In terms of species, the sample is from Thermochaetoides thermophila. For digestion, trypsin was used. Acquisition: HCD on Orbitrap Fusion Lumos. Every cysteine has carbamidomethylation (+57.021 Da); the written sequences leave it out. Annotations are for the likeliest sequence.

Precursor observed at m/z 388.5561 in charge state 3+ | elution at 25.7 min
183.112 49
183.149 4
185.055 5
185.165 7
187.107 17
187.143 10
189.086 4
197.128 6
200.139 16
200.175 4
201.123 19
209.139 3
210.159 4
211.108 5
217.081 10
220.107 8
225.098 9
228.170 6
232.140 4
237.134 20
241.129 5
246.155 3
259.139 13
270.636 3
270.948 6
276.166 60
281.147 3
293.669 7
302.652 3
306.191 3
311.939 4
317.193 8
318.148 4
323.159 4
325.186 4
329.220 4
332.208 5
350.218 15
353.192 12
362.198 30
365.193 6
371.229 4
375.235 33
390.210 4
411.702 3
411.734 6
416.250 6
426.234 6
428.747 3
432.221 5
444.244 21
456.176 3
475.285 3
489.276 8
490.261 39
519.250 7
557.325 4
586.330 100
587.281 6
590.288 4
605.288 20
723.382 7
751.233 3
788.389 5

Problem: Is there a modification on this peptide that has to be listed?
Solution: None.

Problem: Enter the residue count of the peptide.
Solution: The peptide has 10 residues.

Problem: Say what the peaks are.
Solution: 201.123 a(2)+, 211.108 b(2)-H2O+, 293.669 y(5)++, 325.186 internal PVQ, 350.218 internal LVH, 353.192 y(6)-H2O++, 362.198 y(6)++, 390.210 y(3)+, 411.734 y(7)++, 489.276 y(4)+, 586.330 y(5)+, 723.382 y(6)+

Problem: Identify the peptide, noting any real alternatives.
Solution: EVLVHPVQSR
Match probability: 0.99
Probable co-eluting peptide: KVSELDDVTR/3 at m/z 387.88, with 228.170 b(2)+, 276.166 y(2)+, 375.235 y(3)+, 444.244 b(4)+, 490.261 y(4)+, 557.325 b(5)+, 605.288 y(5)+